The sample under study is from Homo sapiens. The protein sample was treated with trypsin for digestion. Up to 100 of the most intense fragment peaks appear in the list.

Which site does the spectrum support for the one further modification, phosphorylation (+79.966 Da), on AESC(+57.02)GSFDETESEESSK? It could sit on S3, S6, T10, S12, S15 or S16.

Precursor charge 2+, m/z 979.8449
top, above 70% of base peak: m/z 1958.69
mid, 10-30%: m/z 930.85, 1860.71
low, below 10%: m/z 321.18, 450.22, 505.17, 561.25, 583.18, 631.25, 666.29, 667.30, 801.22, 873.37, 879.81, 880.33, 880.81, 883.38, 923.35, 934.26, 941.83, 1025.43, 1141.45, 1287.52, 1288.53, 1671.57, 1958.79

The modification is placed on S6, which gives AESC(+57.02)GS(+79.97)FDETESEESSK. b5 at 505.17 and y14 at 1671.57: consistent with S6, not with S3. For b8 at 934.26, y9 at 1025.43 and y11 at 1287.52, S6 gives a match and placement on T10 gives none. Putting the modification on S6 matches y6 at 666.29, b8 at 934.26 and y9 at 1025.43; putting it on S12 does not.

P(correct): 0.95
Peak labels:
ion	m/z
y3	321.18
y4	450.22
b5	505.17
y5-H2O	561.25
y6	666.29
b7-H2O	801.22
y15 2+	879.81
parent-H3PO4 2+	930.85
b8	934.26
y9	1025.43
y11	1287.52
y14	1671.57
parent	1958.69